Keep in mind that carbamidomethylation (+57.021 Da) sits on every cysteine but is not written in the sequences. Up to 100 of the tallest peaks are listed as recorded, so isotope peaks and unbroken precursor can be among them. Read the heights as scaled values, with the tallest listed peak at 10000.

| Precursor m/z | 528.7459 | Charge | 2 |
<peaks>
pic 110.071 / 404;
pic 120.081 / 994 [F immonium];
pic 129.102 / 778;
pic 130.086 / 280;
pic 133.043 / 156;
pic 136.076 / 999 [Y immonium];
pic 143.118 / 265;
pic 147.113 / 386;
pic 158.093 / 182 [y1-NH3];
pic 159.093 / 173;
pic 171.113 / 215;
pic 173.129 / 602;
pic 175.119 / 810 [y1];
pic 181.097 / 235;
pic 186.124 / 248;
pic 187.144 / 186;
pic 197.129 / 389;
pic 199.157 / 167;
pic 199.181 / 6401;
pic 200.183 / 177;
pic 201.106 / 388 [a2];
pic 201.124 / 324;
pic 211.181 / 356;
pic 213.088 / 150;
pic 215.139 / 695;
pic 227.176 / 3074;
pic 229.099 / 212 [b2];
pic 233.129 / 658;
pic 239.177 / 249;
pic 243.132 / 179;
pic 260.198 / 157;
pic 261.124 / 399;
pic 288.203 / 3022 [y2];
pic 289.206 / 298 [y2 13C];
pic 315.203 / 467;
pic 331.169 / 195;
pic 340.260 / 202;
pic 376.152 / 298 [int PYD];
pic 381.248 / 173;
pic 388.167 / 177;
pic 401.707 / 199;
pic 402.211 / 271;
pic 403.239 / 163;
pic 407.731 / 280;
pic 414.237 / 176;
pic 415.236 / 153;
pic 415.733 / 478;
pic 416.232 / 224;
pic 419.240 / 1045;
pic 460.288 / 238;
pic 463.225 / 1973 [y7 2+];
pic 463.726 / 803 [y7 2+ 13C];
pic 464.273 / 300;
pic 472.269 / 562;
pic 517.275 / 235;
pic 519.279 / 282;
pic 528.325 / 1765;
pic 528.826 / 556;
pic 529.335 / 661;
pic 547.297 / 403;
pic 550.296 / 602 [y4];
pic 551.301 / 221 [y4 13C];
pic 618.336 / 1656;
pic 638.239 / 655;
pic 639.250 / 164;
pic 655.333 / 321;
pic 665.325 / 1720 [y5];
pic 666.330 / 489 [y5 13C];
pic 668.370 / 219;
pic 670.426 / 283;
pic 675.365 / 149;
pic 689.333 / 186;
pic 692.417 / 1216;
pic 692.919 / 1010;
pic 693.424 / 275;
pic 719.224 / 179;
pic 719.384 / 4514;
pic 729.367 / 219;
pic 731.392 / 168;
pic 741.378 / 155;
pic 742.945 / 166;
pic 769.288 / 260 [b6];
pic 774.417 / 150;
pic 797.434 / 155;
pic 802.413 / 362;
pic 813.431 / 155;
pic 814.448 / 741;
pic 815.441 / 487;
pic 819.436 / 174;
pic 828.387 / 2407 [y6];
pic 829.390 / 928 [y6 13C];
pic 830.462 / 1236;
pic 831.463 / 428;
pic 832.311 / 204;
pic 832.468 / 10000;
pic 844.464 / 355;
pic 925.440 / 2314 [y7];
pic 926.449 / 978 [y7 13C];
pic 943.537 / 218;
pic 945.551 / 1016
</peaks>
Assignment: MPYDFDIR
Match confidence: 0.99
Mods: none | Molecular formula: C48H69N11O14S | Precursor error: +2.5 ppm | Cleavages seen: 6 of 7 | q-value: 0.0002 | Source protein: Extracellular sulfatase Sulf-1 (Sulf1, Q8K007) | Observed mass: 1055.477 Da | Stretches of unproven order: F5-D6

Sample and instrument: Material from Mus musculus was analysed. Digestion enzyme: trypsin. These are HCD spectra acquired on Orbitrap Exploris 480.